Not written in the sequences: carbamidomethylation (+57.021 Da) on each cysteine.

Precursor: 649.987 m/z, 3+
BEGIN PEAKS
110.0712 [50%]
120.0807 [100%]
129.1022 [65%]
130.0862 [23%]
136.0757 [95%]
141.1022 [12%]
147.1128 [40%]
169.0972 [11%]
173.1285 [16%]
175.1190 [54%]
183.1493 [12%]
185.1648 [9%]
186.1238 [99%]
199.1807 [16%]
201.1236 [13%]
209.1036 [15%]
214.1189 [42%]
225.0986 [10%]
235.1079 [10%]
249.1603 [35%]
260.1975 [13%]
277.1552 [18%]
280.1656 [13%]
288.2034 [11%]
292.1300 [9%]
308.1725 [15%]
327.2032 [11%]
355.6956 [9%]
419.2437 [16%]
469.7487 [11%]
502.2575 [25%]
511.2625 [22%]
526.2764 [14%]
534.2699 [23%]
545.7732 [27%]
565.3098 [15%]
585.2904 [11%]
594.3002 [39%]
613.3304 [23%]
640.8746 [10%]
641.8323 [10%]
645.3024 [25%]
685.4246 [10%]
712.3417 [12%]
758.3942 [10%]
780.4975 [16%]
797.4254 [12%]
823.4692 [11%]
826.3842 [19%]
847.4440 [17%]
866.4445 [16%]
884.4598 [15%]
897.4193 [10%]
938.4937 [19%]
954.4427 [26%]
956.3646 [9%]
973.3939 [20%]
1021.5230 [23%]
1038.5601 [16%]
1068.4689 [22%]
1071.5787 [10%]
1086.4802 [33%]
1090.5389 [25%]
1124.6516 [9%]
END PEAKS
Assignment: AHVVGTPGAGFGANGEGFFR (confidence 99%)
Elemental formula: C88H126N26O25
Explained intensity: 24%
Bonds covered: 10 of 19
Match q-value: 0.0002
Observed mass: 1946.939 Da
Termini: one end was not made by the enzyme
Residues the ladder does not order: A1-H2, V4-T6, P7-G10, G15-E16, G17-F19
Assignments:
BEGIN PEAKS
110.0712 [50%] <imm. H>
120.0807 [100%] <imm. F>
129.1022 [65%] <?>
130.0862 [23%] <?>
136.0757 [95%] <?>
141.1022 [12%] <?>
147.1128 [40%] <?>
169.0972 [11%] <?>
173.1285 [16%] <?>
175.1190 [54%] <y1>
183.1493 [12%] <?>
185.1648 [9%] <?>
186.1238 [99%] <?>
199.1807 [16%] <?>
201.1236 [13%] <?>
209.1036 [15%] <b2>
214.1189 [42%] <?>
225.0986 [10%] <?>
235.1079 [10%] <?>
249.1603 [35%] <?>
260.1975 [13%] <?>
277.1552 [18%] <?>
280.1656 [13%] <?>
288.2034 [11%] <?>
292.1300 [9%] <?>
308.1725 [15%] <b3>
327.2032 [11%] <?>
355.6956 [9%] <?>
419.2437 [16%] <?>
469.7487 [11%] <?>
502.2575 [25%] <?>
511.2625 [22%] <?>
526.2764 [14%] <y4>
534.2699 [23%] <?>
545.7732 [27%] <?>
565.3098 [15%] <b6>
585.2904 [11%] <?>
594.3002 [39%] <?>
613.3304 [23%] <?>
640.8746 [10%] <?>
641.8323 [10%] <?>
645.3024 [25%] <?>
685.4246 [10%] <?>
712.3417 [12%] <y6>
758.3942 [10%] <?>
780.4975 [16%] <?>
797.4254 [12%] <?>
823.4692 [11%] <?>
826.3842 [19%] <y7>
847.4440 [17%] <b10>
866.4445 [16%] <?>
884.4598 [15%] <?>
897.4193 [10%] <y8>
938.4937 [19%] <?>
954.4427 [26%] <y9>
956.3646 [9%] <?>
973.3939 [20%] <?>
1021.5230 [23%] <?>
1038.5601 [16%] <?>
1068.4689 [22%] <?>
1071.5787 [10%] <?>
1086.4802 [33%] <?>
1090.5389 [25%] <?>
1124.6516 [9%] <?>
END PEAKS

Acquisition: Protease: trypsin. For these measurements the instrument was Orbitrap Exploris 480 and fragmentation was done by HCD.